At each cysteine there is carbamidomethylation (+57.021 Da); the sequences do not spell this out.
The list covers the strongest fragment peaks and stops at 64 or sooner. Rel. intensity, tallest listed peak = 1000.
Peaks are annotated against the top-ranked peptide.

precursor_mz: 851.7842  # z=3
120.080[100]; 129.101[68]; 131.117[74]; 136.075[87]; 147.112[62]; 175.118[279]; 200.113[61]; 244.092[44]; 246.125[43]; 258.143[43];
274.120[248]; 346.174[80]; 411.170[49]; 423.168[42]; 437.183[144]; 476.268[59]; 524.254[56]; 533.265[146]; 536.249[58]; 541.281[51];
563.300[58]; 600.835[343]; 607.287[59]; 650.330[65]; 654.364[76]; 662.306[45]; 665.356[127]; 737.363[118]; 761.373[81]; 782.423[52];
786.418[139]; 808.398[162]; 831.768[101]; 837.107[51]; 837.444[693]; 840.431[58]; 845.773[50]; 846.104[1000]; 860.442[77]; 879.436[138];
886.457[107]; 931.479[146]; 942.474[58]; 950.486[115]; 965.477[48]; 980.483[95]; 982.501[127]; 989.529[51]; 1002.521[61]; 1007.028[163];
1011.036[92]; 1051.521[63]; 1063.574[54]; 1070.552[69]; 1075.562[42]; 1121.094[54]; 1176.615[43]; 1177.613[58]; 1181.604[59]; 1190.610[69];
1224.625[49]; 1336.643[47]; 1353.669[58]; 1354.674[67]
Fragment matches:
y1: 175.118
b1: 200.113
b3-NH3: 411.170
b4-NH3: 524.254
y4: 533.265
b4: 541.281
y10^2: 600.835
b5: 654.364
y5: 662.306
y11^2: 665.356
y6: 761.373
b6: 782.423
y13^2: 786.418
p-H2O^3: 845.773
p-NH3^3: 846.104
y7: 860.442
y15^2: 886.457
y8: 931.479
y16^2: 950.486
b8-NH3: 965.477
b8: 982.501
b17-NH3^2: 1002.521
y17^2: 1007.028
b17^2: 1011.036
y18^2: 1063.574
y9-NH3: 1070.552
y20^2: 1177.613
b20-NH3^2: 1181.604
b10: 1224.625
b11-NH3: 1336.643
b11: 1353.669
b11+i: 1354.674
Candidate: [Carbamyl]-RNNLLQAELEELRAVVEQTER
Est. probability: 99%
Mods: carbamylation on the N-terminus; Chemical formula: C106H181N35O38; Matched intensity: 56%; Cleavages seen: 14 of 20; Measured neutral mass: 2552.331 Da; Stretches of unproven order: A7-E8, L9-E10, L12-R13, Q18-E20

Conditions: This one is from Homo sapiens. Sample conditions: clinical group: histologically normal; time: fetal; material: heart; extract: basic reversed-phase peptide fractionation; method: basic reversed-phase fractionation, LTQ Orbitrap Elite; fraction: 08. For digestion, trypsin was used. The spectra were recorded with HCD fragmentation.